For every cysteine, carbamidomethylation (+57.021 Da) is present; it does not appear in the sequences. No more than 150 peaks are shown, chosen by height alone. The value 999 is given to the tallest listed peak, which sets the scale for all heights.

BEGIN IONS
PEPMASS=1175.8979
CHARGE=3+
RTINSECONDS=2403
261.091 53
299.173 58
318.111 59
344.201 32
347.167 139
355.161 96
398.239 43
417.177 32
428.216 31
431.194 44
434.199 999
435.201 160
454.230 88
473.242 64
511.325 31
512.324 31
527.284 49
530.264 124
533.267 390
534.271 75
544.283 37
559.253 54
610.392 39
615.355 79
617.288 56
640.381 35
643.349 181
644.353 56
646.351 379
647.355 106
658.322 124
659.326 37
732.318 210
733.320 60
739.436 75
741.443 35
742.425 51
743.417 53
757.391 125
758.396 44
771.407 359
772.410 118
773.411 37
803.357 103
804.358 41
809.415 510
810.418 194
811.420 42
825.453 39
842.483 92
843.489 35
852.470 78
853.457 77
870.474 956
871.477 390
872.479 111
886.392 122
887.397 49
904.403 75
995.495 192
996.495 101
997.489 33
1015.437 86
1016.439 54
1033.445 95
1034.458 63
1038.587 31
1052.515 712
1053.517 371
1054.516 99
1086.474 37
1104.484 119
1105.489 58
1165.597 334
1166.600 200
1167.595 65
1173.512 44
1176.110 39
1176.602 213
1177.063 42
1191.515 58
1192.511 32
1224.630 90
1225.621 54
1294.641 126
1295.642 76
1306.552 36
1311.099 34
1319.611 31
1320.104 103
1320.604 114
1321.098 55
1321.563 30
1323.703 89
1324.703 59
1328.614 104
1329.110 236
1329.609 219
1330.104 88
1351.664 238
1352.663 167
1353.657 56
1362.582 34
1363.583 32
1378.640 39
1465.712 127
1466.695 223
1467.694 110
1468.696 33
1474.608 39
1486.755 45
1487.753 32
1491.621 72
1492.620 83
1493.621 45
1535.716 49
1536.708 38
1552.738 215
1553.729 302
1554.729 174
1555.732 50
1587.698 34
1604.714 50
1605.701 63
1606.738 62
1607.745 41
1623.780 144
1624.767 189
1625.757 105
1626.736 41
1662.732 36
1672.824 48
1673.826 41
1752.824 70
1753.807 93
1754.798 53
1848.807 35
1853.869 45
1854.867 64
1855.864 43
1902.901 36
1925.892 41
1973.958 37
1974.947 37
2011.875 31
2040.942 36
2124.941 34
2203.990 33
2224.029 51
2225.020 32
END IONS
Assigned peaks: 347.167 [y3 +DGR] | 434.199 [y4 +S] | 533.267 [y5 +V] | 646.351 [y6 +L] | 809.415 [y7 +Y] | 995.495 [y8 +W] | 1052.515 [y9 +G] | 1165.597 [y10 +L] | 1294.641 [y11 +E] | 1351.664 [y12 +G] | 1465.712 [y13 +N] | 1552.738 [y14 +S] | 1623.780 [y15 +A] | 1752.824 [y16 +E] | 1853.869 [y17 +T] | 1328.614 [y25^2+] | 344.201 [b3 +LVM] | 473.242 [b4 +E] | 530.264 [b5 +G] | 643.349 [b6 +I] | 771.407 [b7 +Q] | 870.474 [b8 +V] | 1224.630 [b12] | 1323.703 [b13 +V] | 1486.755 [b14 +Y] | 1672.824 [b16 +DA] | 1902.901 [b18 +TE] | 1973.958 [b19 +A] | 1535.716 [y14-NH3] | 1606.738 [y15-NH3] | 1319.611 [y25-H2O^2+] | 1320.104 [y25-NH3^2+] | 852.470 [b8-H2O] | 615.355 [a6] | 842.483 [a8] | 261.091 [internal-ME] | 299.173 [internal-GIQ] | 318.111 [internal-MEG] | 355.161 [internal-PAGE] | 398.239 [internal-GIQV] | 417.177 [internal-VMEG] | 428.216 [internal-EGIQ] | 431.194 [internal-MEGI] | 454.230 [internal-PAGEV] | 617.288 [internal-PAGEVY] | 435.201 [y4 iso1] | 534.271 [y5 iso1] | 644.353 [b6 iso1] | 647.355 [y6 iso1] | 772.410 [b7 iso1] | 773.411 [b7 iso2] | 810.418 [y7 iso1] | 811.420 [y7 iso2] | 843.489 [a8 iso1] | 871.477 [b8 iso1] | 872.479 [b8 iso2] | 996.495 [y8 iso1] | 1053.517 [y9 iso1] | 1054.516 [y9 iso2] | 1166.600 [y10 iso1] | 1167.595 [y10 iso2] | 1295.642 [y11 iso1] | 1320.604 [y25-NH3^2+ iso1] | 1321.098 [y25-NH3^2+ iso2] | 1324.703 [b13 iso1] | 1329.110 [y25^2+ iso1] | 1329.609 [y25^2+ iso2] | 1330.104 [y25^2+ iso3] | 1352.663 [y12 iso1] | 1353.657 [y12 iso2] | 1487.753 [b14 iso1] | 1536.708 [y14-NH3 iso1] | 1553.729 [y14 iso1] | 1554.729 [y14 iso2] | 1555.732 [y14 iso3] | 1607.745 [y15-NH3 iso1] | 1673.826 [b16 iso1] | 1854.867 [y17 iso1] | 1855.864 [y17 iso2] | 1974.947 [b19 iso1]
Candidate: LVMEGIQVPAGEVYDATEASNGELGWYLVSDGR, high
Mods: none
Formula: C155H237N39O53S
Monoisotopic mass: 3524.6770 Da
Precursor mass error: -1.4 ppm
Matched intensity: 73%
Bonds covered: 24 of 32
Taxon: Myxococcus xanthus
Residues the ladder does not order: L1-M3, P9-E12, D15-A16, D31-R33

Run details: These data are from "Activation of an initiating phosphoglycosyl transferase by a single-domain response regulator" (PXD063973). The sample material stems from Myxococcus xanthus DK 1622. Cells grown exponentially in 1% CTT broth; whole-cell SLS lysis, trypsin digest and DIA, or biotin labelling, streptavidin pull-down and on-bead digest with DDA; nanoLC C18, Orbitrap Exploris 480, HCD. Sample conditions: strain: DK1622 background; material: cells. Enzyme used for proteolysis: trypsin. Mass spectrometer Orbitrap Exploris 480, fragmentation HCD.